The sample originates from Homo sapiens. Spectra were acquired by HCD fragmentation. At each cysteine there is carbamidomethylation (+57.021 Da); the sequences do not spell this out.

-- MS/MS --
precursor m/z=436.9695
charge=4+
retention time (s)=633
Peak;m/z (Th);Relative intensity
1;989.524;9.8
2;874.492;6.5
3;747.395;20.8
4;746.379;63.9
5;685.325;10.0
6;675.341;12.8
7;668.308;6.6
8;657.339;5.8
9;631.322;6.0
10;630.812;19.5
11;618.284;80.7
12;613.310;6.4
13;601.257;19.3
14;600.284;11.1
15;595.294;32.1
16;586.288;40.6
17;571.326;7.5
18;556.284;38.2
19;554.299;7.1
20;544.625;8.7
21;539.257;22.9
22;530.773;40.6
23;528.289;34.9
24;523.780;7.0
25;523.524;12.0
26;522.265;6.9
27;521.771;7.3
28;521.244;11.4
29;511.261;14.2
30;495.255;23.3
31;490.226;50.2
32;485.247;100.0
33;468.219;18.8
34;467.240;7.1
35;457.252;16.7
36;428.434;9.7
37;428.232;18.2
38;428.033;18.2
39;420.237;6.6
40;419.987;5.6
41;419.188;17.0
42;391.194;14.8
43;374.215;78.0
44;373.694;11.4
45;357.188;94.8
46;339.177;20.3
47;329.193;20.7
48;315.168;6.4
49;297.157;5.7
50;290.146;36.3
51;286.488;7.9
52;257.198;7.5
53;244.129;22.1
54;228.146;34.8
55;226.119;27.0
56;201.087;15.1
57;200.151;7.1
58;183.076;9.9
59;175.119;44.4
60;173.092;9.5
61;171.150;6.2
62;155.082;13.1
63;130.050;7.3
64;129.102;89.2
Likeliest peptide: RAEQAEADKKQAEDR
Match confidence: secure
PTMs: none
Formula: C69H117N25O28
Calculated monoisotopic mass: 1743.8500 Da
Precursor mass error: -0.6 ppm
Backbone bonds with an ion: 12 of 14
Precursor neutral mass: 1743.849 Da
Order not shown by the fragments: R1-A2, D8-K9
Identified fragments: {"b4": 485.247, "b3": 357.188, "y5": 618.284, "y6": 746.379, "y4": 490.226, "y1": 175.119, "y10-H2O++": 586.288, "y9++": 530.773, "b5": 556.284, "y2": 290.146, "a5": 528.289, "b2": 228.146, "y10++": 595.294, "y8++": 495.255, "b5-NH3": 539.257, "DK internal": 244.129, "a3": 329.193, "b3-H2O": 339.177, "y11++": 630.812, "y5-NH3": 601.257, "b4-NH3": 468.219, "y3": 419.188, "a4": 457.252, "AE internal": 201.087, "y6++": 373.694, "b6": 685.325, "AE-H2O internal": 183.076, "AE-CO internal": 173.092, "KK internal": 257.198, "y9-H2O++": 521.771, "a2": 200.151, "b4-H2O": 467.240, "y9-NH3++": 522.265, "ADK internal": 315.168}